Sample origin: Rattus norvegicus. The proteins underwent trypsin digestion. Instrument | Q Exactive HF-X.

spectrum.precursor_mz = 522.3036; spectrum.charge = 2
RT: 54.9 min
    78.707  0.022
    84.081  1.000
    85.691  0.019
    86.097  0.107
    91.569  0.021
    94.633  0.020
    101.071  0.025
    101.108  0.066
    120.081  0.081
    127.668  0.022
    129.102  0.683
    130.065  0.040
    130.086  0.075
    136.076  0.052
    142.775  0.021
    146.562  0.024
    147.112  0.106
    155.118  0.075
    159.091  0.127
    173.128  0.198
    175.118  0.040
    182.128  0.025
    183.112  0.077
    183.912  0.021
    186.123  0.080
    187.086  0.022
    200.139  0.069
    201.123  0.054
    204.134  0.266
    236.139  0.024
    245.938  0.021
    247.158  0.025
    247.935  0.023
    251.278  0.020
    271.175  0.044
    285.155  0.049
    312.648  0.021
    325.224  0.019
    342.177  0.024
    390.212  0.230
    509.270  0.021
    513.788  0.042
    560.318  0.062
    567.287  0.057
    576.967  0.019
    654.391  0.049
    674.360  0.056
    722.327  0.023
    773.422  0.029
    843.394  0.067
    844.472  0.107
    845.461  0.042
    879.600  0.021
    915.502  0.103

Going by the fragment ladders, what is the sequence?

Given a precursor m/z of 522.3036 and a charge of 2+, the neutral mass equals 1042.593 Da.

We read the y series from the C-terminus, starting from water plus a proton (19.018):
y1 147.112: +128.094 = K
y2 204.134: +57.022 = G
y3 390.212: +186.078 = W
y5 560.318: +170.106 = a gap that fits A + V, or G + L/I (order open)
y6 674.360: +114.042 = N
y7 773.422: +99.062 = V
y8 844.472: +71.050 = A
y9 915.502: +71.030 = A
From: last y ion; to: whole peptide (MH+); difference: 128.10 = K

b series from the N-terminal end, starting value H+ (1.007):
b2 200.139: +199.132 = a gap that fits A + K (order open)
b3 271.175: +71.036 = A
b? 654.391: +383.216 = residues left unassigned
What is left from the last b ion to MH+ less water: 371.20 = residues left unassigned

The steps fix KAAVN<170.106>WGK, where a mass stands for residues that they leave open.

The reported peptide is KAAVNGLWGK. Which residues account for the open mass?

GL weighs 170.106, for the gap of 170.106.
Its calculated mass is 1042.592 Da, and the precursor gives 1042.593.

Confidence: 0.99
Peak annotations:
147.112 y1
204.134 y2
390.212 y3
560.318 y5
674.360 y6
773.422 y7
844.472 y8
915.502 y9
200.139 b2
271.175 b3
654.391 b7
129.102 y1-H2O
130.086 y1-NH3
186.123 y2-H2O
182.128 b2-H2O
183.112 b2-NH3
101.108 a1
513.788 prec-NH3²⁺
285.155 int. AVN
342.177 int. AVNG
84.081 imm. K-NH3
86.097 imm. L/I
159.091 imm. W